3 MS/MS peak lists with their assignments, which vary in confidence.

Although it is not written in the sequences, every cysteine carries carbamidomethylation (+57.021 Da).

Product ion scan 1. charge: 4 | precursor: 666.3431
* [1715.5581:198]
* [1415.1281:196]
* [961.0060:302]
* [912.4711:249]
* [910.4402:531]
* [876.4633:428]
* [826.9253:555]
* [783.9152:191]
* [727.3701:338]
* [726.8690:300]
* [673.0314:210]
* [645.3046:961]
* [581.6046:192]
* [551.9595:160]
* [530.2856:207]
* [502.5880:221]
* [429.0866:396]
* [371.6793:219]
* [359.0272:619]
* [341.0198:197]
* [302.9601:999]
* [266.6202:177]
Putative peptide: VRMEEPPAVSLLQDWSRHPQGTK selected as M+1 (fair, 80%); else VRMEEPPAVSLLQ(+0.98)DWSRHPQGTK (speculative, 5%)
A deamidated peptide is hard to tell from a heavier isotope of the unmodified one.
Fragment ions (best match): 530.2856 = y(5)+, 726.8690 = y(12)++, 826.9253 = y(14)++, 876.4633 = y(15)++, 673.0314 = y(18)+++, 645.3046 = b(5)+, 371.6793 = b(6)++, 910.4402 = b(8)+, 727.3701 = y(12)++ M+1

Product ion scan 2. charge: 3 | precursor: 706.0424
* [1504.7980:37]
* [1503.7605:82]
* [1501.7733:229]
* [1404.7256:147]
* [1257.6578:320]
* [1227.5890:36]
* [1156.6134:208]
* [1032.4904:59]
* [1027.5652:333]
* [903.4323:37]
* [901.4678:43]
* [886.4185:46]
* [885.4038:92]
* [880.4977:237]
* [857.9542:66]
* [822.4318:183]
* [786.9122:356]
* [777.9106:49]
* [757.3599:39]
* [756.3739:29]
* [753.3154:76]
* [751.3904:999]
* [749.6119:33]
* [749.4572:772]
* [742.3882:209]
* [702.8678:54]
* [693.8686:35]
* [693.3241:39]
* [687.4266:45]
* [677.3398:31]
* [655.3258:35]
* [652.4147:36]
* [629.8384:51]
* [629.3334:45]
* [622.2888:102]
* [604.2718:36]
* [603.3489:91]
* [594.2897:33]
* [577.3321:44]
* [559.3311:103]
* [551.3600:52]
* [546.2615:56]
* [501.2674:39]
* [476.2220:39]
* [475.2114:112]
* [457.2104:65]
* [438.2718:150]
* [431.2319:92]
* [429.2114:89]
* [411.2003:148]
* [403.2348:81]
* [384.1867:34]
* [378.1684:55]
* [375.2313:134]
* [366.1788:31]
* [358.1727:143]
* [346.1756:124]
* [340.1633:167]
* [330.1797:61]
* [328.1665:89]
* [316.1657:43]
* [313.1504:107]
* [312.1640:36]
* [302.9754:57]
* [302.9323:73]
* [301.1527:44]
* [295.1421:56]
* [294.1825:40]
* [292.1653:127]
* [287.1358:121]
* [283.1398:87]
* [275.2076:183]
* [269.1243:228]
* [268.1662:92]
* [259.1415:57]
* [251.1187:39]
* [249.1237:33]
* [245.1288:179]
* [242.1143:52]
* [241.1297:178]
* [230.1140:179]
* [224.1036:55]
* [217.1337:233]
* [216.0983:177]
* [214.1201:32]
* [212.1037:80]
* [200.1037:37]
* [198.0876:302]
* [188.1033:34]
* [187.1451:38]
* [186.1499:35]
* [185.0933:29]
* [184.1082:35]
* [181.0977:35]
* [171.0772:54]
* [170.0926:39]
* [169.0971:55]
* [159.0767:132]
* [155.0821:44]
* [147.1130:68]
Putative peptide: unknown

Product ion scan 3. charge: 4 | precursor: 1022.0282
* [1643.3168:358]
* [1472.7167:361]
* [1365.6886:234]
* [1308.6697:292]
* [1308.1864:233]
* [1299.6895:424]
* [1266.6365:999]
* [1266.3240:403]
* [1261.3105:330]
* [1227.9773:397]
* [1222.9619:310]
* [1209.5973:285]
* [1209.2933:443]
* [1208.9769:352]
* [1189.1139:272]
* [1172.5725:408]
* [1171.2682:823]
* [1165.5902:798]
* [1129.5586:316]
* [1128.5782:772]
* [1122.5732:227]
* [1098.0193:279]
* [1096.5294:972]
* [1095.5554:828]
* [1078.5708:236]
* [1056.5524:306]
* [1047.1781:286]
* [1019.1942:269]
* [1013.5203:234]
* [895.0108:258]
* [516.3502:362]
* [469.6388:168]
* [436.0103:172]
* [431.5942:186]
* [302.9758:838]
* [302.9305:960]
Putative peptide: STVDGLQVTQLNVDHTTENEDELFRLSQ(+0.98)LGLDAGKIK (tentative, 55%); else STVDGLQVTQLNVDHTTENEDELFRLSQLGLDAGKIK selected as M+1 (speculative, 15%); else STVDGLQVTQLNVDHTTEN(+0.98)EDELFRLSQLGLDAGKIK (speculative, 10%)
Fragment ions (best match): 516.3502 = y(5)+, 895.0108 = y(16)++, 1189.1139 = y(21)++, 1308.1864 = y(23)++, 1365.6886 = y(24)++, 1643.3168 = y(29)++, 1209.2933 = y(32)+++, 1266.6365 = y(34)+++, 1299.6895 = y(35)+++, 1095.5554 = b(29)+++

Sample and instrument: The sample material stems from Homo sapiens. Sample details: strain: HEK293; material: cells; extract: FLAG immunoprecipitation. The enzyme used for digestion was trypsin. These are HCD spectra acquired on Q Exactive HF.